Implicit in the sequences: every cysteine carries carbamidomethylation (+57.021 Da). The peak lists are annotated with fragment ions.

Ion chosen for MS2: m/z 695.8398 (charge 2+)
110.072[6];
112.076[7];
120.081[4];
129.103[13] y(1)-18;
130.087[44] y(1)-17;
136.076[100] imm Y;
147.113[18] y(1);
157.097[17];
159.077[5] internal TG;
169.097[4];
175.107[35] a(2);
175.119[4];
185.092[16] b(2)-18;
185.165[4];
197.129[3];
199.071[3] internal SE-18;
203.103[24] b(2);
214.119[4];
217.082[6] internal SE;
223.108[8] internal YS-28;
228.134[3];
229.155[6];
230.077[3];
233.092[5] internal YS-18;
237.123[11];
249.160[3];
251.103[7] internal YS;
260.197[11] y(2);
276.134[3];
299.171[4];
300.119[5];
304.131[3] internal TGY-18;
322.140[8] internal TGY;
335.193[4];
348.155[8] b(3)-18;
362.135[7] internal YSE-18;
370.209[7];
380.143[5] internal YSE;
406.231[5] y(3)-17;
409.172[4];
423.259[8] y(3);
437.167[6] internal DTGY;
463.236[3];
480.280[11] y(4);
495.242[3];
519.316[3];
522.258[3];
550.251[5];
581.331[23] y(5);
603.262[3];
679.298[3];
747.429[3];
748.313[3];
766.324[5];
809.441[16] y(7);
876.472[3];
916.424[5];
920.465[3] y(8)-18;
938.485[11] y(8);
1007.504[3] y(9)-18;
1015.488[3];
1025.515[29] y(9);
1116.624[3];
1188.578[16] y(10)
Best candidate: TTYSEIDTGYIK - firm, 99%
Mods: none; Elemental formula: C62H95N13O23; Theoretical neutral mass: 1389.6664 Da; Precursor error: -1.0 ppm; Matched intensity: 75%; Bond coverage: 9 of 11; Order not fixed by the main ion series: I6-D7

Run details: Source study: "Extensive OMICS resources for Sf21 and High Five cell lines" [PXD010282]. Species in the dataset: Spodoptera frugiperda and Trichoplusia ni. Experimental condition: strain: Sf21; material: cells; extract: tryptic peptides, high pH reversed-phase prefractionated; method: MaxQuant Andromeda peak list, HCD FTMS. Proteolytic enzyme: trypsin. The peak lists were processed by MaxQuant, which moves fragments of known charge to their 1+ m/z.